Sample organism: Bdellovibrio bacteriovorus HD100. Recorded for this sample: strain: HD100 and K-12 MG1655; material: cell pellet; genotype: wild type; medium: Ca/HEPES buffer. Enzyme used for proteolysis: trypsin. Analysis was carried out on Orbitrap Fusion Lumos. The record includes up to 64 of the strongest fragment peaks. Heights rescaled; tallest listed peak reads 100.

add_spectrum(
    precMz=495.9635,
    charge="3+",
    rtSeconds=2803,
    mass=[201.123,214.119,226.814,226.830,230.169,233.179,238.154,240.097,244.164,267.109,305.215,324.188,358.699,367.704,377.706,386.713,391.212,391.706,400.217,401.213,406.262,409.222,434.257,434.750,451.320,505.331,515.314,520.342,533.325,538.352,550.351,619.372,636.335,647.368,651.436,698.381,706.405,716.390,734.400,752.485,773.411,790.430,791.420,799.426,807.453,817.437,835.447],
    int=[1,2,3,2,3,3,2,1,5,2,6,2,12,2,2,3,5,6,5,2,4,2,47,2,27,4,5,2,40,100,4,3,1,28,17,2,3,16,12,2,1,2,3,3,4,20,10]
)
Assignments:
y_1 +K[TMTpro] 451.320
y_2 +S 538.352
y_3 +I 651.436
y_4 +T 752.485
b_1 +[TMTpro]-E 434.257
b_2 +V 533.325
b_3 +N 647.368
b_4 +S 734.400
b_5 +T 835.447
y_2-18 520.342
b_2-18 515.314
b_4-18 716.390
b_5-18 817.437
a_1 406.262
a_2 505.331
a_3 619.372
a_4 706.405
a_5 807.453
internal IS 201.123
internal VN 214.119
whole tag 305.215
Plausible peptides: {"[TMTpro]-EVNSTISK[TMTpro]": "very high, 99%"}
Modified residues: a TMTpro tag on the N-terminus and a TMTpro tag on K8 | Precursor mass error: -0.6 ppm | Share of listed intensity explained: 82% | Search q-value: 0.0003 | Neutral mass: 1484.869 Da